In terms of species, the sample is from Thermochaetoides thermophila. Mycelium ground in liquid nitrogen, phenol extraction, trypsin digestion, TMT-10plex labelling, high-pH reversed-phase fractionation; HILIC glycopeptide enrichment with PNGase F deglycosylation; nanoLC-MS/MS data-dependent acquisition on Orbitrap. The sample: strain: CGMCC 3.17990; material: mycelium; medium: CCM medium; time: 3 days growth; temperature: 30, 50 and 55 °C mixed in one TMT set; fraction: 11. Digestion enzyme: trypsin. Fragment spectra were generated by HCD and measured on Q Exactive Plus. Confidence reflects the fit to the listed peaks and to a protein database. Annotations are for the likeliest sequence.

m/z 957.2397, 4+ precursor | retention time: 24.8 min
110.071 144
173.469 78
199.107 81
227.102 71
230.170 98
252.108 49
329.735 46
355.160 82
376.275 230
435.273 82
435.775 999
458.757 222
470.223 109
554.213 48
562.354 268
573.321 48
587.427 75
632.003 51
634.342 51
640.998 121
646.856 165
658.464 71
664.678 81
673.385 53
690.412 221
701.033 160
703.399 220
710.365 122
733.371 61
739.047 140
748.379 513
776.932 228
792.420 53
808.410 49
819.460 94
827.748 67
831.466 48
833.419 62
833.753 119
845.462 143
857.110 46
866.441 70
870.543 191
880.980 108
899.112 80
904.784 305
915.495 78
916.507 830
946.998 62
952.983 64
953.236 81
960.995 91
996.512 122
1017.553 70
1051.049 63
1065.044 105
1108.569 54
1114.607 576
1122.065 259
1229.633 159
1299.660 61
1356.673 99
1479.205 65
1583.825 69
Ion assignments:
376.275	y1 +K(tmt)
562.354	y2 +W
690.412	y3 +Q
819.460	y4 +E
916.507	y5 +P
458.757	y5^2+
1017.553	y6 +T
1114.607	y7 +P
1229.633	y8 +D
1583.825	y12
792.420	y12^2+
587.427	b1 +(tmt)-K(tmt)
658.464	b2 +A
329.735	b2^2+
870.543	b4 +PN(deam)
435.775	b4^2+
573.321	b7^2+ +GSM
646.856	b8^2+ +F
703.399	b9^2+ +L
776.932	b10^2+ +F
845.462	b11^2+ +H
880.980	b12^2+ +A
960.995	b13^2+ +C(cam)
640.998	b13^3+
996.512	b14^2+ +A
664.678	b14^3+
1065.044	b15^2+ +H
710.365	b15^3+
1122.065	b16^2+ +N
748.379	b16^3+
833.419	b19^3+ +PTG
866.441	b20^3+ +V
1356.673	b21^2+ +D
904.784	b21^3+
673.385	y3-17
952.983	precursor-17^4+
199.107	int. PT
227.102	int. PE
252.108	int. HN
355.160	int. PEQ
470.223	int. PTGVD
110.071	imm H
230.170	cleaved tag
833.753	b19^3+ isotope
953.236	precursor-17^4+ isotope
Candidate peptides: {"(tmt)-K(tmt)APN(deam)GSMFLFHAC(cam)AHNPTGVDPTPEQWK(tmt)": "98%"}
Modifications: a TMT 6/10/11-plex tag on the N-terminus, a TMT 6/10/11-plex tag on K1, deamidation on N4, carbamidomethylation on C13 and a TMT 6/10/11-plex tag on K28 | Calculated mass: 3824.9376 Da | Mass error: -2.1 ppm | Explained intensity: 86% | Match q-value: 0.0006 | Species: Chaetomium thermophilum